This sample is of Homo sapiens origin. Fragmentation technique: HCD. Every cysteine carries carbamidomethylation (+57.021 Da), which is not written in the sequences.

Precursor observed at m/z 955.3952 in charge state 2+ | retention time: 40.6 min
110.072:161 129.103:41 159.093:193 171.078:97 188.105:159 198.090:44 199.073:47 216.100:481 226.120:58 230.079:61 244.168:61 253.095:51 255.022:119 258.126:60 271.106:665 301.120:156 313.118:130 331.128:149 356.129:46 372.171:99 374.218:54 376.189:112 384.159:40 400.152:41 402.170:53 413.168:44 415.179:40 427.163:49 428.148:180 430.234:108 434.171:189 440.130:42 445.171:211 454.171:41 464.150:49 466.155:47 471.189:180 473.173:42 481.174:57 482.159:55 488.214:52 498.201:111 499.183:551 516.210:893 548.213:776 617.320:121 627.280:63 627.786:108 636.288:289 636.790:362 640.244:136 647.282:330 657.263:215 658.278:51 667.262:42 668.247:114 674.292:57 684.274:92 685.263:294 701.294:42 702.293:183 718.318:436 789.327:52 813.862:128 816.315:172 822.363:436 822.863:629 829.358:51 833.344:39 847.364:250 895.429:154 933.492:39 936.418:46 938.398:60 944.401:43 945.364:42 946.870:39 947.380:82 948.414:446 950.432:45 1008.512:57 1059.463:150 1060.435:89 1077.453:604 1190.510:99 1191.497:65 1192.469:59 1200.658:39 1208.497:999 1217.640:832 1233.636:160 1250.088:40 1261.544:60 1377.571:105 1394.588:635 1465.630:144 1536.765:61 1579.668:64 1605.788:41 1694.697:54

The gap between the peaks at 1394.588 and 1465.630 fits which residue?
A gap of 71.042 fits alanine (A), residue mass 71.037.

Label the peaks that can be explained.
1208.497: y10+, 516.210: b5+, 548.213: y4+, 271.106: y2+, 1394.588: y11+, 1077.453: y9+, 499.183: b5-NH3+, 216.100: b2+, 948.414: y8+, 718.318: y6+, 647.282: y5+, 685.263: b6-NH3+, 847.364: y7+, 445.171: b4+, 159.093: Imm-W, 434.171: y3+, 702.293: b6+, 428.148: b4-NH3+, 816.315: b7-NH3+, 110.072: Imm-H, 188.105: a2+, 1059.463: y9-H2O+, 331.128: b3+, 1465.630: y12+, 313.118: b3-H2O+, 498.201: b5-H2O+, 1377.571: y11-NH3+, 372.171: int NAW, 684.274: b6-H2O+, 1060.435: y9-NH3+, 947.380: precursor-NH3++ isotope, 1579.668: y13+, 230.079: int DN, 258.126: int AW, 1192.469: b10+, 674.292: a6+, 1694.697: y14+, 488.214: a5+, 829.358: y7-H2O+, 253.095: y2-H2O+, 427.163: b4-H2O+, 199.073: b2-NH3+, 198.090: b2-H2O+, 945.364: b8-NH3+, 701.294: y6-NH3+, 415.179: int NYH, 833.344: b7+, 946.870: precursor-NH3++

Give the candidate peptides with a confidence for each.
NTDNAWMETEAVNYHD
Est. probability: 99%